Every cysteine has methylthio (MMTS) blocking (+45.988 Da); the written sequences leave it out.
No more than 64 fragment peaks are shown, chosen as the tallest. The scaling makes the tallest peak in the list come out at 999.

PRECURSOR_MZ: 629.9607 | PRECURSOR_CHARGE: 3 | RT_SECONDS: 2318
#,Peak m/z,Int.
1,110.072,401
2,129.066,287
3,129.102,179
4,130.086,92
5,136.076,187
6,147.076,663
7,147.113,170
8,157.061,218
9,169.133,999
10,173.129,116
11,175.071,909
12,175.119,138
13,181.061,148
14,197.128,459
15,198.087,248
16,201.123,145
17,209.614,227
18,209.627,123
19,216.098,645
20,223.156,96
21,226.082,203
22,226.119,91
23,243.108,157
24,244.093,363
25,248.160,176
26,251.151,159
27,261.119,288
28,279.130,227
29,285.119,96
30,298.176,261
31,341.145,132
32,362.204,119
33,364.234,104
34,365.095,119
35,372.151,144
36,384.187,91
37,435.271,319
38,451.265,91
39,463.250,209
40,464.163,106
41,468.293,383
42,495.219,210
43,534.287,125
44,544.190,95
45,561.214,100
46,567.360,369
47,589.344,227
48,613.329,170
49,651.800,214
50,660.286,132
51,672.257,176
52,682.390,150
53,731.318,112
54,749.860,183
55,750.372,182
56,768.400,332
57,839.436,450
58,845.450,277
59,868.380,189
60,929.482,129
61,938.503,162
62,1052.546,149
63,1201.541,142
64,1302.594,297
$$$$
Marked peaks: 175.071 b2; 147.076 a2; 839.436 y8; 110.072 H immonium; 244.093 b3-H2O; 768.400 y7; 1302.594 y12; 298.176 internal PVT; 157.061 b2-H2O; 651.800 y12 2+; 463.250 y4; 749.860 y14 2+; 129.102 y1-H2O; 248.160 y2; 147.113 y1; 613.329 y6-H2O; 938.503 y9; 1052.546 y10; 372.151 b4-H2O; 1201.541 y11; 660.286 internal PVTCNV; 534.287 y5; 362.204 y3; 365.095 internal TCN; 464.163 internal VTCN; 561.214 internal PVTCN; 130.086 y1-NH3; 384.187 internal PATN
First choice: SSSQPVTCNVAHPATNTK (99%)
PTMs: only the fixed ones | Formula: C76H126N24O28S2 | Precursor error: -0.6 ppm | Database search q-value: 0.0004 | Termini: one end was not made by the enzyme

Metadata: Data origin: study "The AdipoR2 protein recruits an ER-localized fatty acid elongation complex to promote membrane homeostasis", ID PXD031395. The study's record names Caenorhabditis elegans and Homo sapiens. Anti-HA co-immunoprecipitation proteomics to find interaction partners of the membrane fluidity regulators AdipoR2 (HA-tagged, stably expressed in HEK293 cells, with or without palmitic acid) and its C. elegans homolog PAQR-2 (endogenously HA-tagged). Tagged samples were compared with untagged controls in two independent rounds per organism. The sample: strain: HEK293; material: cells; genotype: HA::AdipoR2 stable expression; extract: anti-HA immunoprecipitate; method: Q Exactive HF, HCD. Cleavage enzyme: trypsin. Method used for fragmentation: HCD.